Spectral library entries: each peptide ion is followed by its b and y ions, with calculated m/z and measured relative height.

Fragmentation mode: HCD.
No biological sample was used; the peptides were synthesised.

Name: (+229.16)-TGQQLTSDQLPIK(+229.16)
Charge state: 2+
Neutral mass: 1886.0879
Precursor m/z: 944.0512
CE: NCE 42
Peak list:
331.218  27% b1;
376.276  87% y1;
388.239  26% b2;
489.360  11% y2;
516.298  59% b3;
586.413  100% y3;
644.357  75% b4;
699.497  11% y4;
757.441  31% b5;
827.555  4% y5;
858.488  15% b6;
942.582  2% y6;
945.520  5% b7;
1029.614  2% y7;
1060.547  47% b8;
1130.662  2% y8;
1188.606  18% b9;
1301.690  4% b10

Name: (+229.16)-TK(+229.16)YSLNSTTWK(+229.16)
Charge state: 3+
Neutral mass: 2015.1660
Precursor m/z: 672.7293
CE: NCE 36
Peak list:
281.681  2% y2^2;
331.218  10% b1;
332.205  2% y3^2;
344.742  15% b2^2;
376.276  77% y1;
426.273  22% b3^2;
469.789  81% b4^2;
526.331  40% b5^2;
562.355  82% y2;
583.353  100% b6^2;
626.869  54% b7^2;
677.393  39% b8^2;
688.476  8% b2;
727.916  31% b9^2;
764.450  42% y4;
820.956  5% b10^2;
843.485  16% y10^2;
851.482  41% y5;
938.571  13% b4;
965.525  40% y6;
1051.655  10% b5;
1078.609  14% y7;
1252.730  6% b7;
1328.705  8% y9;
1353.778  6% b8;
1454.826  5% b9

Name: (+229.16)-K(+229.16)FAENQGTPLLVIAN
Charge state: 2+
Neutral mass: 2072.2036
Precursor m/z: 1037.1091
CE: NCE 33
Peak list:
133.061  3% y1;
204.098  5% y2;
317.182  2% y3;
416.250  1% y4;
587.428  4% b1;
617.353  8% b7^2;
667.877  80% b8^2;
716.403  5% b9^2;
734.497  2% b2;
739.471  2% y7;
772.945  100% b10^2;
805.534  2% b3;
829.488  76% b11^2;
879.022  37% b12^2;
934.576  3% b4;
935.564  5% b13^2;
971.082  1% b14^2;
1048.619  3% b5;
1176.678  4% b6;
1233.699  3% b7;
1334.747  17% b8;
1544.884  2% b10;
1657.968  1% b11

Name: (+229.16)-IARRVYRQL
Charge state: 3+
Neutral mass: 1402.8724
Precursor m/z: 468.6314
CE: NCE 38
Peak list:
132.102  46% y1;
260.160  15% y2;
285.700  75% b3^2;
343.254  73% b1;
363.750  42% b4^2;
413.285  17% b5^2;
414.291  56% b2;
416.262  100% y3;
417.751  77% y6^2;
494.816  75% b6^2;
495.801  48% y7^2;
531.320  25% y8^2;
570.393  31% b3;
572.867  25% b7^2;
579.325  73% y4;
678.393  94% y5;
834.494  29% y6

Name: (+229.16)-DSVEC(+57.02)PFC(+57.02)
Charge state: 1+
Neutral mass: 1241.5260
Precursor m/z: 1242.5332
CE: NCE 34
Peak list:
179.048  13% y1;
326.117  14% y2;
345.197  51% b1;
423.170  24% y3;
432.229  83% b2;
531.298  59% b3;
583.200  8% y4;
660.340  100% b4;
820.371  46% b5;
917.424  4% b6;
1064.492  6% b7

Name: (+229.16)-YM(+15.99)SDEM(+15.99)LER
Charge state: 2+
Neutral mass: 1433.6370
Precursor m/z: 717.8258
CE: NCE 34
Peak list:
175.119  100% y1;
304.162  6% y2;
393.234  29% b1;
417.246  6% y3;
540.269  6% b2;
564.281  6% y4;
627.301  3% b3;
693.324  39% y5;
742.328  39% b4;
808.351  10% y6;
871.370  19% b5;
895.383  6% y7;
1018.406  10% b6;
1042.418  3% y8;
1131.490  6% b7;
1260.533  3% b8

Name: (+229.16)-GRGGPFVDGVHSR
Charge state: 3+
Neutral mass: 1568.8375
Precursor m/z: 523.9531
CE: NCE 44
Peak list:
175.119  69% y1;
200.109  9% y3^2;
222.150  9% b2^2;
250.661  3% b3^2;
262.151  17% y2;
278.154  3% y5^2;
279.172  3% b4^2;
287.192  3% b1;
327.698  8% b5^2;
335.667  1% y6^2;
399.210  17% y3;
401.232  14% b6^2;
443.293  2% b2;
450.766  8% b7^2;
508.280  51% b8^2;
536.790  46% b9^2;
555.300  100% y5;
586.325  27% b10^2;
654.854  3% b11^2;
670.327  27% y6;
698.370  4% b12^2;
769.395  10% y7;
801.457  3% b6;
916.464  4% y8;
1013.516  2% y9;
1015.552  5% b8;
1072.574  6% b9;
1127.559  2% y11;
1171.642  2% b10

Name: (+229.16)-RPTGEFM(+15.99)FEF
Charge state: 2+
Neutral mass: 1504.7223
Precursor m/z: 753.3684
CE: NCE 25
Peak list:
166.086  4% y1;
295.129  2% y2;
385.722  3% b5^2;
386.271  11% b1;
442.197  3% y3;
459.256  3% b6^2;
532.773  14% b7^2;
606.308  19% b8^2;
641.393  1% b4;
670.829  100% b9^2;
736.301  1% y5;
770.436  5% b5;
917.504  3% b6;
1064.540  4% b7;
1120.466  3% y9;
1211.608  3% b8

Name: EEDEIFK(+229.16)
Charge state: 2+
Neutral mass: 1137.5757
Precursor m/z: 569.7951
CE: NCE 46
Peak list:
259.092  7% b2;
374.119  6% b3;
376.276  86% y1;
523.344  100% y2;
636.428  12% y3;
765.471  2% y4;
880.498  1% y5

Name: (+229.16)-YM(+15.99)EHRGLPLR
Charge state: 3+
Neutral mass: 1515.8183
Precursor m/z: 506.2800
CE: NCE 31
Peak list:
175.119  27% y1;
356.235  3% y6^2;
385.256  3% y3;
393.234  2% b1;
424.764  100% y7^2;
489.286  2% y8^2;
498.340  1% y4;
540.269  1% b2;
555.361  13% y5;
566.792  10% b7^2;
615.319  3% b8^2;
669.312  16% b3;
671.861  16% b9^2

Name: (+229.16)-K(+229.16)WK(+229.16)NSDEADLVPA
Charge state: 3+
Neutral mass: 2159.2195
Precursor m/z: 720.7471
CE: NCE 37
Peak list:
187.108  86% y2;
286.176  1% y3;
294.218  1% b1^2;
565.886  3% b3^2;
587.428  4% b1;
622.908  3% b4^2;
666.424  1% b5^2;
723.937  22% b6^2;
773.507  1% b2;
788.459  8% b7^2;
823.977  5% b8^2;
881.491  100% b9^2;
938.033  9% b10^2;
987.567  1% b11^2

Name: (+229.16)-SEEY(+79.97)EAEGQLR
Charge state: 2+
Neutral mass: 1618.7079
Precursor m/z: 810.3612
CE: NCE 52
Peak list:
175.119  100% y1;
288.203  18% y2;
317.202  42% b1;
416.262  4% y3;
446.245  42% b2;
473.283  25% y4;
575.287  56% b3;
602.326  2% y5;
673.363  6% y6;
802.405  1% y7;
818.317  12% b4;
947.360  8% b5